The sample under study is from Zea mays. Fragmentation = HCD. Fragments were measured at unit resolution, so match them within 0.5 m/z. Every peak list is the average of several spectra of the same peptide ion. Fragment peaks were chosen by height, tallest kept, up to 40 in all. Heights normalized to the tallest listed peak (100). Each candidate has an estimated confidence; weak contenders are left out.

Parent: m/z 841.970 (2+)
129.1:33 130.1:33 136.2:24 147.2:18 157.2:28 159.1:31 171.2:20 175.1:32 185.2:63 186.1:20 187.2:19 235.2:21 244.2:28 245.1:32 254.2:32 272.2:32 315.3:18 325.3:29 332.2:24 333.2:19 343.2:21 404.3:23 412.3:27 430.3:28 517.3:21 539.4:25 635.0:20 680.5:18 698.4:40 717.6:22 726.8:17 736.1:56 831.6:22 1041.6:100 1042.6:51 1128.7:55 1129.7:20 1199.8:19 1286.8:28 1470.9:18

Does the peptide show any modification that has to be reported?
No modification to report.

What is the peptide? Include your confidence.
VLPSSASPINSLLAGEK (almost certain)

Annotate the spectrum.
147.2 y1 +K, 333.2 y3 +GE, 404.3 y4 +A, 517.3 y5 +L, 717.6 y7 +SL, 831.6 y8 +N, 1041.6 y10 +PI, 1128.7 y11 +S, 1199.8 y12 +A, 1286.8 y13 +S, 1470.9 y15 +PS, 736.1 y15^2, 129.1 y1-H2O, 315.3 y3-H2O, 635.0 y13-H2O^2, 185.2 a2, 1042.6 y10 iso1, 1129.7 y11 iso1

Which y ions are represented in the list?
y1, y3, y4, y5, y7, y8, y10, y11, y12, y13 and y15.

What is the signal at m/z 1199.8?
m/z 1199.8 represents y12, namely the last 12 residues (ASPINSLLAGEK), charge 1+.

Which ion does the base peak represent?
m/z: 1041.6 | Ion: y10 | Description: the last 10 residues (PINSLLAGEK), charge 1+